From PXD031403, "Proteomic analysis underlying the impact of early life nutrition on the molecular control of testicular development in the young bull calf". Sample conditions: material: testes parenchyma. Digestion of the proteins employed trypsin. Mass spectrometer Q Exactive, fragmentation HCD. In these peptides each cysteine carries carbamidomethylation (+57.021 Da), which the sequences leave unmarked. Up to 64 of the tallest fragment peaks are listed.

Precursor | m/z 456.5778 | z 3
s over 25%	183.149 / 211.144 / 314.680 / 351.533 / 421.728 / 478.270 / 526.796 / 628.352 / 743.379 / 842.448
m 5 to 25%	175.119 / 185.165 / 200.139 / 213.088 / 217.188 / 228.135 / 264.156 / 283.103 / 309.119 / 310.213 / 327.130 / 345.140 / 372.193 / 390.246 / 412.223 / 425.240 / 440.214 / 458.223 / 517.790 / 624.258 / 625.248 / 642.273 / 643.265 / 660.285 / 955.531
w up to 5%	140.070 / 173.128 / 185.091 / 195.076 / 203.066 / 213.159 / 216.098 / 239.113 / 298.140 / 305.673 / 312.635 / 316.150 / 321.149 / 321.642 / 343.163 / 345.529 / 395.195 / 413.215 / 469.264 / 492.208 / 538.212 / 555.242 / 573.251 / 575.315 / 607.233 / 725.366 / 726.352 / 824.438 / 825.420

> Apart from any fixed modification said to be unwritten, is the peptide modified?
No, none to report.

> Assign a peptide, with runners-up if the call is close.
* DSLPLVDTHSKR 0.90

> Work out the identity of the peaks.
y1 175.119; y3 390.246; y4^2+ 264.156; y5 628.352; y5^2+ 314.680; y6 743.379; y6^2+ 372.193; y7 842.448; y7^2+ 421.728; y8 955.531; y8^2+ 478.270; y9^2+ 526.796; y9^3+ 351.533; b2 203.066; b3 316.150; y5-H2O^2+ 305.673; y6-H2O 725.366; y6-NH3 726.352; y7-H2O 824.438; y7-NH3 825.420; y7-NH3^2+ 413.215; y8-H2O^2+ 469.264; y9-H2O^2+ 517.790; b3-H2O 298.140; b4-H2O 395.195; internal LP-CO 183.149; internal LV-CO 185.165; internal LP 211.144; internal LV 213.159; internal TH 239.113; internal PLV 310.213; internal PLVD 425.240